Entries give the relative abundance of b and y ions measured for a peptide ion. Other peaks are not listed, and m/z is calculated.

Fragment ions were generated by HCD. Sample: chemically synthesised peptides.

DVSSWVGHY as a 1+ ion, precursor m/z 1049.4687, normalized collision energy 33
182.0812 2 y1
215.1026 33 b2
302.1347 9 b3
319.1401 100 y2
376.1616 90 y3
389.1667 14 b4
475.2299 39 y4
575.2460 12 b5
661.3093 15 y5
674.3144 3 b6
731.3359 4 b7
748.3413 11 y6
835.3734 8 y7
868.3948 13 b8
934.4418 4 y8

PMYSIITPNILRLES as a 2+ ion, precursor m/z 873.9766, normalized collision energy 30
229.1005 62 b2
392.1638 40 b3
479.1959 46 b4
504.2776 6 y4
592.2800 24 b5
617.3617 6 y5
705.3640 14 b6
730.4457 3 y6
806.4117 6 b7
821.4553 3 b14++
844.4887 4 y7
941.5414 94 y8
1042.5891 87 y9
1155.6732 100 y10
1268.7573 25 y11
1355.7893 34 y12
1518.8527 26 y13
1649.8931 3 y14

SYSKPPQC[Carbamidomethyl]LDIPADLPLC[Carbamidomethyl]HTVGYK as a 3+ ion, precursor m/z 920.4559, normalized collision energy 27
147.1128 5 y1
251.1026 18 b2
338.1347 9 b3
367.1976 9 y3
466.2296 9 b4
537.7737 55 y9++
563.2824 5 b5
567.3137 7 y5
588.7713 14 b10++
594.3157 39 y10++
645.3134 7 b11++
651.8292 5 y11++
704.3726 7 y6
735.8741 93 y13++
786.8718 11 b14++
788.3937 5 b7
792.4161 14 y14++
843.4138 5 b15++
864.4033 11 y7
948.4244 2 b8
977.4873 7 y8
1061.5084 5 b9
1074.5400 93 y9
1097.0270 2 b19++
1099.0426 9 y19++
1147.5508 100 b20++
1176.5354 36 b10
1187.6241 14 y10
1211.6165 2 y21++
1255.1326 5 y22++
1289.6195 48 b11
1302.6511 11 y11
1307.1274 2 b23++
1373.6882 7 y12
1470.7410 50 y13
1572.7363 11 b14
1685.8203 7 b15

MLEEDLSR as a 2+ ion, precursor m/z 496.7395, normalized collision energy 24
175.1190 2 y1
245.1318 36 b2
262.1510 5 y2
374.1744 6 b3
374.6772 2 y6++
375.2350 5 y3
431.2193 7 y7++
490.2620 10 y4
503.2170 2 b4
619.3046 24 y5
731.3280 2 b6
748.3472 100 y6
861.4312 26 y7

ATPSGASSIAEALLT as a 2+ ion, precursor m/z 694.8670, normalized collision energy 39
120.0655 46 y1
173.0921 76 b2
233.1496 100 y2
270.1448 9 b3
414.1983 11 b5
485.2354 21 b6
659.2995 12 b8
772.3835 32 b9
843.4207 27 b10
972.4633 21 b11
1043.5004 20 b12

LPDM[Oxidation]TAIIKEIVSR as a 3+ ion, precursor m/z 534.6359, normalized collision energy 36
175.1190 15 y1
211.1441 5 b2
262.1510 11 y2
326.1711 2 b3
361.2194 24 y3
366.2242 15 y6++
422.7662 6 y7++
474.3035 48 y4
479.3082 2 y8++
514.8268 7 y9++
565.3506 10 y10++
603.3461 100 y5
638.8683 9 y11++
645.2913 35 b6
696.3818 24 y12++
731.4410 75 y6
744.9081 13 y13++
758.3753 13 b7
844.5251 50 y7
871.4594 1 b8
957.6091 27 y8
1028.6462 16 y9
1129.6940 12 y10

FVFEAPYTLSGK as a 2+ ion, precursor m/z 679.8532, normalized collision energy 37
147.1128 8 y1
204.1343 17 y2
247.1441 100 b2
291.1663 59 y3
383.2107 15 y7++
394.2125 10 b3
404.2504 42 y4
418.7292 2 y8++
505.2980 52 y5
523.2551 3 b4
668.3614 16 y6
765.4141 99 y7
836.4512 47 y8
965.4938 14 y9
1112.5623 19 y10

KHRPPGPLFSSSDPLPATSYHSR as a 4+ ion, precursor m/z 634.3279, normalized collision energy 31
141.4256 1 b3+++
262.1510 3 y2
266.1612 2 b2
325.1562 2 y5++
399.2099 4 y3
411.1987 3 y7++
422.2623 3 b3
459.7250 51 y8++
501.9283 5 b14+++
515.8009 8 b9++
559.3169 9 b10++
562.2732 6 y4
602.8329 2 b11++
629.3355 3 b18+++
640.3146 15 y18+++
646.3489 6 b12++
649.3052 9 y5
703.8624 100 b13++
750.3529 24 y6
752.3888 15 b14++
808.9308 33 b15++
821.3900 16 y7
918.4428 95 y8
1031.5269 3 y9

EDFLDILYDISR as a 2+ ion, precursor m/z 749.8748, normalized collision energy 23
175.1190 4 y1
245.0768 24 b2
262.1510 13 y2
375.2350 10 y3
392.1452 44 b3
490.2620 30 y4
505.2293 12 b4
554.3058 1 y9++
620.2562 27 b5
627.8401 7 y10++
653.3253 82 y5
733.3403 27 b6
766.4094 100 y6
846.4244 12 b7
879.4935 37 y7
994.5204 74 y8
1009.4877 3 b8
1107.6045 22 y9
1124.5146 2 b9
1237.5988 1 b10
1254.6729 6 y10

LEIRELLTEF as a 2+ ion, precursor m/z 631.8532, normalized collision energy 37
166.0863 100 y1
243.1339 24 b2
295.1288 6 y2
321.1845 3 b5++
356.2180 2 b3
377.7265 3 b6++
396.1765 3 y3
484.7924 3 b8++
512.3191 27 b4
641.3617 42 b5
754.4457 78 b6
867.5298 73 b7
907.4883 7 y7
968.5775 32 b8
1020.5724 16 y8
1097.6201 29 b9
1149.6150 4 y9

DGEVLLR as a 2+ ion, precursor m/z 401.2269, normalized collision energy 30
173.0557 24 b2
175.1190 27 y1
250.6814 2 y4++
288.2030 26 y2
302.0983 27 b3
401.2871 100 y3
500.3555 78 y4
629.3981 17 y5
686.4196 5 y6

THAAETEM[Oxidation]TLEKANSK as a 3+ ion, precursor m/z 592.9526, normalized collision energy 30
147.1128 10 y1
234.1448 10 y2
239.1139 81 b2
310.1510 26 b3
348.1878 6 y3
381.1881 5 b4
395.2269 6 y7++
419.2249 13 y4
444.1818 2 b8++
445.7507 5 y8++
494.7057 5 b9++
510.2307 9 b5
519.2684 13 y9++
547.3198 13 y5
583.7897 9 y10++
611.2784 5 b6
634.3135 12 y11++
676.3624 31 y6
698.8348 9 y12++
734.3534 33 y13++
740.3210 16 b7
769.8719 100 y14++
789.4465 18 y7
838.4014 2 y15++
887.3564 5 b8
890.4942 19 y8
988.4041 6 b9
1037.5295 5 y9
1166.5721 3 y10
1230.5306 2 b11

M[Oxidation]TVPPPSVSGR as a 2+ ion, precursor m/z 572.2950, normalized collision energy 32
175.1190 2 y1
249.0903 28 b2
301.6665 2 y6++
348.1588 16 b3
350.1928 13 y7++
398.7192 22 y8++
602.3256 10 y6
699.3784 13 y7
796.4312 100 y8
895.4996 6 y9
996.5472 1 y10